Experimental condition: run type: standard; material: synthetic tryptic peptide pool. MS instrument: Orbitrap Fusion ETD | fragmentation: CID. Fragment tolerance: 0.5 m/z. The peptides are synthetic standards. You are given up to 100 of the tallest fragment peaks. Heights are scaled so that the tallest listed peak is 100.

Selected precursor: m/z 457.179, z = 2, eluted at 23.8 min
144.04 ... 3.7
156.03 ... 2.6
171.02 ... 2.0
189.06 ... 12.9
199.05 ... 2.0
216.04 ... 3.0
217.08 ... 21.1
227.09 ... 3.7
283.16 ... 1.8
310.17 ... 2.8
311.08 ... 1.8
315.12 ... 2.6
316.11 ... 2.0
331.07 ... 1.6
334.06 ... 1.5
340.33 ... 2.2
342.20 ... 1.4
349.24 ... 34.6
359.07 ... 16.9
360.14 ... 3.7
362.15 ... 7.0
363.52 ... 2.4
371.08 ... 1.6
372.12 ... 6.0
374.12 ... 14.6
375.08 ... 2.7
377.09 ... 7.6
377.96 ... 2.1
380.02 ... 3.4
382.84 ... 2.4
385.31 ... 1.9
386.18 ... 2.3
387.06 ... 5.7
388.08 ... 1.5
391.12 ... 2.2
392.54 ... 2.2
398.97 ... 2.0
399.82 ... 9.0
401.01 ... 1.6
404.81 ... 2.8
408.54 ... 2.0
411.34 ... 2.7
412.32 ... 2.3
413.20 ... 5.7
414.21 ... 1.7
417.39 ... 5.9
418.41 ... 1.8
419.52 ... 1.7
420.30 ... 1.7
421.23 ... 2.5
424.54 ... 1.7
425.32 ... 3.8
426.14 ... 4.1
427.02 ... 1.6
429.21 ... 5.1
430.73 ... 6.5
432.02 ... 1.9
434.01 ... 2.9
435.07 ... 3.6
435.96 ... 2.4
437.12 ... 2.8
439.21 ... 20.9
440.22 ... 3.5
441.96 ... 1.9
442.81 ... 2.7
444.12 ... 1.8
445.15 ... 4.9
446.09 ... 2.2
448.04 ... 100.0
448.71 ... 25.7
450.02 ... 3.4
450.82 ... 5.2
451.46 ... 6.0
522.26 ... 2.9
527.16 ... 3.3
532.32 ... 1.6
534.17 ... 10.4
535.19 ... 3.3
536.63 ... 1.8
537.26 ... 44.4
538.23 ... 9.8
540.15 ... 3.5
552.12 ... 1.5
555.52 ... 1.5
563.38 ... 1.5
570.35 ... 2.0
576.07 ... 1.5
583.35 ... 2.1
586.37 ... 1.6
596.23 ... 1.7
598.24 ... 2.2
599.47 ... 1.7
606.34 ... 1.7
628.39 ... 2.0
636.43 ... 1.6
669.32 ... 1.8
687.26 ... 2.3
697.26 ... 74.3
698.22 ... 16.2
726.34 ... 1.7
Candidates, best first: {"DTC[+57.0215]YFAH": 0.99}
Mods: carbamidomethylation on C3; Matched intensity: 59%; Bonds covered: 6 of 6; Neutral mass: 912.343 Da; Termini: one end was not made by the enzyme; Residues the ladder does not order: none
Marked peaks: 156.03 y1; 189.06 a2; 217.08 b2; 227.09 y2; 349.24 y5++ or a3; 359.07 b3-H2O; 360.14 b3-H2O 13C; 374.12 y3; 375.08 y3 13C; 377.09 b3; 377.96 b3 13C; 399.82 y6++; 448.04 prec-H2O++; 537.26 y4; 538.23 y4 13C; 540.15 b4; 687.26 b5; 697.26 y5; 698.22 y5 13C